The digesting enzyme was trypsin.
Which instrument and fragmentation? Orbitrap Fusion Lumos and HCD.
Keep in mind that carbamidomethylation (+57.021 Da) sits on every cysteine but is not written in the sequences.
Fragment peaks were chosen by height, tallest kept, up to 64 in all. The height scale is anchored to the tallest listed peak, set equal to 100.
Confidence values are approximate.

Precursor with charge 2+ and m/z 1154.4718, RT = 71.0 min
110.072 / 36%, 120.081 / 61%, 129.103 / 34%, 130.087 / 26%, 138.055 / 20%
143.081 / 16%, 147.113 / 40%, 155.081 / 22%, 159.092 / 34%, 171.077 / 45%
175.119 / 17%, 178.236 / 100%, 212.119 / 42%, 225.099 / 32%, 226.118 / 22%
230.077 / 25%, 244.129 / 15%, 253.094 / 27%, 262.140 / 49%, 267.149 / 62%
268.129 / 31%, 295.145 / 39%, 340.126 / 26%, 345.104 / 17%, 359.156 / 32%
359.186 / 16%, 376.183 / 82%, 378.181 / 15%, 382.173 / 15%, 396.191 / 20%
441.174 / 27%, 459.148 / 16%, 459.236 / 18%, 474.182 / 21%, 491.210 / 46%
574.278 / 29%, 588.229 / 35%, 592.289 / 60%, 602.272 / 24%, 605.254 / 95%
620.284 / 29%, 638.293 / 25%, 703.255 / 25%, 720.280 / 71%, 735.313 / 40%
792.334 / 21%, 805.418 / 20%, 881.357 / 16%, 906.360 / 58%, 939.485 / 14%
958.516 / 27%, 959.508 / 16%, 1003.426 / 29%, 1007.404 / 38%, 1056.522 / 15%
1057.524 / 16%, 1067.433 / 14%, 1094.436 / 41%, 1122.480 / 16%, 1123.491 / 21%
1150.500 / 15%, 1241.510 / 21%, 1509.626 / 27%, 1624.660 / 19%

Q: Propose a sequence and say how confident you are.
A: FFTSHN[+0.9840]GM[+15.9949]QFSTWDNDNDK
Posterior probability: 0.99
Next best: nothing close

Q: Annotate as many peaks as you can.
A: imm H = 110.072 | imm F = 120.081 | y1-H2O = 129.103 | y1-NH3 = 130.087 | y1 = 147.113 | imm W = 159.092 | int(SH) = 225.099 | int(DN) = 230.077 | y2-H2O = 244.129 | int(HN[+0.9840]) = 253.094 | y2 = 262.140 | a2 = 267.149 | b2 = 295.145 | int(SHN[+0.9840]) = 340.126 | int(DND) = 345.104 | y3-NH3 = 359.156 | y3 = 376.183 | b3-H2O = 378.181 | b3 = 396.191 | int(TSHN[+0.9840]) = 441.174 | int(DNDN) = 459.148 | y4-NH3 = 474.182 | y4 = 491.210 | y5-NH3 = 588.229 | a5 = 592.289 | b5-H2O = 602.272 | y5 = 605.254 | b5 = 620.284 | y6-NH3 = 703.255 | y6 = 720.280 | b6 = 735.313 | b7 = 792.334 | y7 = 906.360 | b9-CH4SO = 1003.426 | y8 = 1007.404 | b9 = 1067.433 | y9 = 1094.436 | b10-CH4SO = 1150.500 | y10 = 1241.510 | y13-CH4SO = 1509.626 | y14-CH4SO = 1624.660

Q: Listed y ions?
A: y1, y2, y3, y4, y5, y6, y7, y8, y9 and y10.

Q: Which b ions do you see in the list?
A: b2, b3, b5, b6, b7 and b9.

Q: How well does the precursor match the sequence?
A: The theoretical m/z is 1154.4660, which gives an error of +5.0 ppm.

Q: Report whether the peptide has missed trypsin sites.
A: No site was missed.